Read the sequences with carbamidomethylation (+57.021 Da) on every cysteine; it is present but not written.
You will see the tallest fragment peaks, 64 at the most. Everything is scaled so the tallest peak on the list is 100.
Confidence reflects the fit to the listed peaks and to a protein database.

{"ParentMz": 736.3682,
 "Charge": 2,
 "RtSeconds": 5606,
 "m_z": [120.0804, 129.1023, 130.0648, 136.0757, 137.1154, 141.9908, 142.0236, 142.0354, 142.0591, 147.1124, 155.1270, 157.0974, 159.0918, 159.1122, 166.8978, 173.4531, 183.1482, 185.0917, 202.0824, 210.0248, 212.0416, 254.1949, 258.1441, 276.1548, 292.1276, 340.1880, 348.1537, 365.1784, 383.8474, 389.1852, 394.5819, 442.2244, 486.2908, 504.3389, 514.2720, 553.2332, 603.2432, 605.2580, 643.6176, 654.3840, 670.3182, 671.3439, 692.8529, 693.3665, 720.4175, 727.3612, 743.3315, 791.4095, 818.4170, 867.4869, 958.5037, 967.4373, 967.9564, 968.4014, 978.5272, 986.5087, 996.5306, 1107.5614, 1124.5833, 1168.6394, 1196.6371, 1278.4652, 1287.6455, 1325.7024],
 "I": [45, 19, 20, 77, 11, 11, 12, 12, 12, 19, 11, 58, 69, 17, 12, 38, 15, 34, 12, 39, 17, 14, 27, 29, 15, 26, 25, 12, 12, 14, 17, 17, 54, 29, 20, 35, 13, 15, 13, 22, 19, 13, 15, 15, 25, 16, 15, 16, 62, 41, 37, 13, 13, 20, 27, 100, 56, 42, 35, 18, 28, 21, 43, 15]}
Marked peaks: y1 +K(+8) 155.1270, y2 +V 254.1949, y4 +HL 504.3389, y6 +TD 720.4175, y7 +F 867.4869, y8 +E 996.5306, y9 +Q 1124.5833, y10 +Y 1287.6455, y11 2+ +P 692.8529, b2 +SP 185.0917, b3 +Y 348.1537, b5 +QE 605.2580, b8 +FTD 968.4014, b9 2+ +H 553.2332, y1-H2O 137.1154, y9-NH3 1107.5614, a2 157.0974, prec-H2O 2+ 727.3612, PYQ internal 389.1852, imm(F) 120.0804, imm(Y) 136.0757
Suggested sequence: SPYQEFTDHLVK(+8) 99%
Mods: a heavy SILAC label on K12
Chemical formula: C61[13C]6H98N14[15N]2O21
Theoretical neutral mass: 1470.7234 Da
Precursor error: -1.1 ppm
Cleavages seen: 10 of 11
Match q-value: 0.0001
Source protein: Small ribosomal subunit protein uS5 (RPS2, P15880)
Position in protein: 264-275
Organism: Homo sapiens
Precursor neutral mass: 1470.722 Da
Residues whose order the peaks leave open: T7-D8

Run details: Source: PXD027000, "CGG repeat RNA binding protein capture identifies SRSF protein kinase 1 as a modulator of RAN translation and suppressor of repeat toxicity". Organism of origin: Homo sapiens. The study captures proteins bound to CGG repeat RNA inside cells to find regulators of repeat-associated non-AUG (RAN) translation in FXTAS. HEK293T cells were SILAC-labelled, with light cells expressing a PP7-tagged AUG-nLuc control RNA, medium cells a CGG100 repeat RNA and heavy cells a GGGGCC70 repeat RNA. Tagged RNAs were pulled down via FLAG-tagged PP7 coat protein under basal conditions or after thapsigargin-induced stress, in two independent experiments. Sample conditions: strain: HEK293T; material: cells; extract: FLAG pull-down of PP7-tagged RNA. Protease: trypsin. Fragmentation was carried out by HCD, with Orbitrap Fusion as the instrument.